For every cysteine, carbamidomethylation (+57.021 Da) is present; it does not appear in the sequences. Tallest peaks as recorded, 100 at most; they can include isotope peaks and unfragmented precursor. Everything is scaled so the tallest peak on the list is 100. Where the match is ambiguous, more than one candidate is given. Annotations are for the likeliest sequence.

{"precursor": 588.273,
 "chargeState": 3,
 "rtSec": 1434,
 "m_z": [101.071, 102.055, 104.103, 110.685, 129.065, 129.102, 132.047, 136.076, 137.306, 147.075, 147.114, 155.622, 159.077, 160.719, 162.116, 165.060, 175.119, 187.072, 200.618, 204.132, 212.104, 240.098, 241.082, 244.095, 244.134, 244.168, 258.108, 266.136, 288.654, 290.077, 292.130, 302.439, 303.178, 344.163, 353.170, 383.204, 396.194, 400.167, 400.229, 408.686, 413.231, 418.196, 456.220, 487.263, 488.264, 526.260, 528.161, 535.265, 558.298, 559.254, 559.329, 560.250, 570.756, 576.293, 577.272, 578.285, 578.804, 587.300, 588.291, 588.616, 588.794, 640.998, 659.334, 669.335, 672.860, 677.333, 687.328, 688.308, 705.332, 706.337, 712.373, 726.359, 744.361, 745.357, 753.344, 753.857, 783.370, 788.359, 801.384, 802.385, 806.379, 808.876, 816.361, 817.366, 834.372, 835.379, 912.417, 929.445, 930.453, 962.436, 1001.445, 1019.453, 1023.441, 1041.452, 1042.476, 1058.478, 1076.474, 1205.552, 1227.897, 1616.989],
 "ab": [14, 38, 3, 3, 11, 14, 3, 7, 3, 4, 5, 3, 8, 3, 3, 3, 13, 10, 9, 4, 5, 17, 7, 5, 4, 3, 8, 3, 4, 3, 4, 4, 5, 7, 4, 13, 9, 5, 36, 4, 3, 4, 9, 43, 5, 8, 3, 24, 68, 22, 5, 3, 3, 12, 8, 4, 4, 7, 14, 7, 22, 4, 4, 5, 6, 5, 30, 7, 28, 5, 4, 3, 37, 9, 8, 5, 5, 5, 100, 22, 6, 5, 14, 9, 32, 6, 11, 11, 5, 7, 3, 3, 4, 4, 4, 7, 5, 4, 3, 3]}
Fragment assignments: 175.12 [y1 +R] | 303.18 [y2 +Q] | 400.23 [y3 +P] | 200.62 [y3²⁺] | 487.26 [y4 +S] | 244.13 [y4²⁺] | 558.30 [y5 +A] | 744.36 [y7 +GE] | 801.38 [y8 +G] | 929.45 [y9 +Q] | 1058.48 [y10 +E] | 258.11 [b2 +EQ] | 577.27 [b4 +RY] | 705.33 [b5 +Q] | 353.17 [b5²⁺] | 834.37 [b6 +E] | 962.44 [b7 +Q] | 1019.45 [b8 +G] | 1076.47 [b9 +G] | 383.20 [y3-NH3] | 669.34 [y6-H2O] | 726.36 [y7-H2O] | 783.37 [y8-H2O] | 912.42 [y9-NH3] | 456.22 [y9-H2O²⁺] | 1041.45 [y10-NH3] | 808.88 [y14-NH3²⁺] | 240.10 [b2-H2O] | 241.08 [b2-NH3] | 396.19 [b3-H2O] | 560.25 [b4-NH3] | 688.31 [b5-NH3] | 344.16 [b5-H2O²⁺] | 816.36 [b6-H2O] | 408.69 [b6-H2O²⁺] | 1001.45 [b8-H2O] | 102.06 [a1] | 677.33 [a5] | 806.38 [a6] | 159.08 [int(AS)] | 187.07 [int(GE)] | 244.10 [int(GGE)] | 292.13 [int(YQ)] | 101.07 [imm Q] | 136.08 [imm Y] | 488.26 [y4 M+1] | 706.34 [b5 M+1] | 802.39 [y8 M+1] | 817.37 [b6-H2O M+1] | 835.38 [b6 M+1] | 930.45 [y9 M+1]
Candidates: {"EQRYQEQGGEASPQR": "firm"}
Chemical formula: C71H111N25O28
Calculated mass: 1761.8030 Da
Cleavages seen: 12 of 14
From protein: Drebrin-like protein (DBNL, Q9UJU6)
Position in protein: 221-235
Observed mass: 1761.797 Da

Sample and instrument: The material is from Homo sapiens. Proteolysis: trypsin. Fragmentation: HCD.